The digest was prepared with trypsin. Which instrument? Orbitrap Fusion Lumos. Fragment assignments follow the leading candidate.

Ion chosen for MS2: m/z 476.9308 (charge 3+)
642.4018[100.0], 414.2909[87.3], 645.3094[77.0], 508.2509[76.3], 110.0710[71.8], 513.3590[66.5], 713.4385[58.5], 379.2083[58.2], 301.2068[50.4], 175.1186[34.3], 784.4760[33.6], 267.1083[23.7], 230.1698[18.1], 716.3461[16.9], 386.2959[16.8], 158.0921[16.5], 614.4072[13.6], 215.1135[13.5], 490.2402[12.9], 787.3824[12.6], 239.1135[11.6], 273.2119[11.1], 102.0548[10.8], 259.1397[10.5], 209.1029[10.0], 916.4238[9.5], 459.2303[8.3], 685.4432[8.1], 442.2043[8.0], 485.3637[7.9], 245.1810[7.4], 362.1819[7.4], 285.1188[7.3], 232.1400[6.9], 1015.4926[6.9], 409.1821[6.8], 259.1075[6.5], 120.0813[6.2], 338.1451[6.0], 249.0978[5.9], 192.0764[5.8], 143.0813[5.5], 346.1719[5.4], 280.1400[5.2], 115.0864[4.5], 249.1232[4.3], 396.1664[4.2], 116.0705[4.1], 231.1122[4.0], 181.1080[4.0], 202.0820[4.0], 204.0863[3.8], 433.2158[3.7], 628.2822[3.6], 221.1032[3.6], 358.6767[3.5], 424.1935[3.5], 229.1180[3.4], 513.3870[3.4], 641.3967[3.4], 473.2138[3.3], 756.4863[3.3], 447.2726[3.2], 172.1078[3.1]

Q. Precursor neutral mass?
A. With 1.00728 as the proton mass, (m/z − 1.00728) × 3 = 1427.771 Da.

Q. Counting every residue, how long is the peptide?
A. 11 amino acid residues.

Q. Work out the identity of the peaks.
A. 175.1186 [y1 +R], 232.1400 [y2 +G], 379.2083 [y3 +F], 508.2509 [y4 +E], 645.3094 [y5 +H], 716.3461 [y6 +A], 358.6767 [y6++], 787.3824 [y7 +A], 916.4238 [y8 +E], 1015.4926 [y9 +V], 301.2068 [b1 +(+229.16)-A], 414.2909 [b2 +I], 513.3590 [b3 +V], 642.4018 [b4 +E], 713.4385 [b5 +A], 784.4760 [b6 +A], 158.0921 [y1-NH3], 215.1135 [y2-NH3], 362.1819 [y3-NH3], 490.2402 [y4-H2O], 628.2822 [y5-NH3], 273.2119 [a1], 386.2959 [a2], 485.3637 [a3], 614.4072 [a4], 685.4432 [a5], 115.0864 [int AA-CO], 143.0813 [int AA], 181.1080 [int AH-CO], 209.1029 [int AH], 229.1180 [int VE], 239.1135 [int HE-CO], 249.0978 [int HE-H2O], 267.1083 [int HE], 280.1400 [int AAH], 338.1451 [int AHE], 409.1821 [int EAAH], 102.0548 [imm. E], 110.0710 [imm. H], 120.0813 [imm. F], 230.1698 [intact tag]

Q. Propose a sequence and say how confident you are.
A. (+229.16)-AIVEAAHEFGR
Match confidence: 99%